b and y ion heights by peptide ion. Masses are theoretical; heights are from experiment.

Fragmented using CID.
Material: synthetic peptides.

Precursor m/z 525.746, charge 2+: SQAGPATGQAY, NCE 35
- 182.081 (36) y1
- 216.098 (15) b2
- 253.118 (21) y2
- 287.135 (31) b3
- 344.156 (16) b4
- 381.177 (6) y3
- 438.198 (85) y4
- 441.209 (4) b5
- 512.246 (76) b6
- 539.246 (73) y5
- 610.283 (5) y6
- 613.294 (100) b7
- 670.315 (7) b8
- 707.336 (27) y7
- 764.357 (48) y8
- 798.374 (36) b9
- 835.394 (3) y9
- 869.411 (72) b10

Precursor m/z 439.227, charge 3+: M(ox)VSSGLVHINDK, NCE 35
- 247.111 (6) b2
- 313.666 (5) y5 2+
- 363.201 (3) y6 2+
- 414.208 (1) b8 2+
- 419.743 (4) y7 2+
- 421.175 (1) b4
- 448.253 (4) y8 2+
- 489.267 (3) y4
- 491.769 (6) y9 2+
- 535.285 (100) y10 2+
- 585.285 (8) b11 2+
- 591.281 (1) b6
- 626.326 (5) y5

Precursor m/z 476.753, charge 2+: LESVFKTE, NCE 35
- 148.060 (2) y1
- 243.134 (48) b2
- 249.108 (8) y2
- 312.174 (3) y5 2+
- 330.166 (7) b3
- 355.690 (1) y6 2+
- 377.203 (6) y3
- 403.226 (2) b7 2+
- 429.234 (6) b4
- 524.271 (27) y4
- 576.303 (2) b5
- 623.340 (9) y5
- 704.398 (6) b6
- 710.372 (100) y6
- 805.445 (5) b7
- 839.415 (3) y7